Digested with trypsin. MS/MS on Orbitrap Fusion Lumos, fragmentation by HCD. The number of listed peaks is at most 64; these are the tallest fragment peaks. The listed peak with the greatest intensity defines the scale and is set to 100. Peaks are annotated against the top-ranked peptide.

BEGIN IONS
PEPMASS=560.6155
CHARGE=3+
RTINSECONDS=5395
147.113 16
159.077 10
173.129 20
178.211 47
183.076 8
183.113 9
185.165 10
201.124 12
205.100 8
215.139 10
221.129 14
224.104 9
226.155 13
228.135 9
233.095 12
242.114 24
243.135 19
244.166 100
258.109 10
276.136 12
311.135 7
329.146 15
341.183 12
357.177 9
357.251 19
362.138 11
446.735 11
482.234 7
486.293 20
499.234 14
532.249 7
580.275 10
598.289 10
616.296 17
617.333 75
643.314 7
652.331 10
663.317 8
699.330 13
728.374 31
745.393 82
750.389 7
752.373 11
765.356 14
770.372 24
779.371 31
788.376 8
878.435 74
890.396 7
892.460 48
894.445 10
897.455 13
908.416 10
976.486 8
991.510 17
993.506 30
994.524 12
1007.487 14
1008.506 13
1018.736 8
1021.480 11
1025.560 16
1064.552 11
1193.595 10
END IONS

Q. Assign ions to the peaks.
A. 147.11: y(1) | 244.17: y(2) | 357.25: y(3) | 486.29: y(4) | 617.33: y(5) | 745.39: y(6) | 892.46: y(7) | 446.74: y(7)++ | 993.51: y(8) | 1064.55: y(9) | 1193.60: y(10) | 159.08: b(2) | 616.30: b(6) | 788.38: b(8) | 226.16: y(2)-H2O | 728.37: y(6)-NH3 | 976.49: y(8)-NH3 | 652.33: y(11)-H2O++ | 752.37: y(13)-H2O++ | 242.11: b(3)-H2O | 341.18: b(4)-H2O | 598.29: b(6)-H2O | 770.37: b(8)-H2O | 173.13: internal TV-CO | 183.11: internal TV-H2O | 201.12: internal TV | 215.14: internal EL-CO | 228.14: internal VQ | 243.14: internal EL | 258.11: internal QE | 276.14: internal FQ | 311.14: internal QEA-H2O | 329.15: internal QEA | 357.18: internal VQE

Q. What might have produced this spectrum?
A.
1) ASTVQEATFQMELPK | 99%

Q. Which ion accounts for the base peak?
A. The signal at m/z 244.166 is annotated y(2): the last 2 residues (PK), charge 1+.

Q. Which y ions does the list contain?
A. y1, y2, y3, y4, y5, y6, y7, y8, y9 and y10.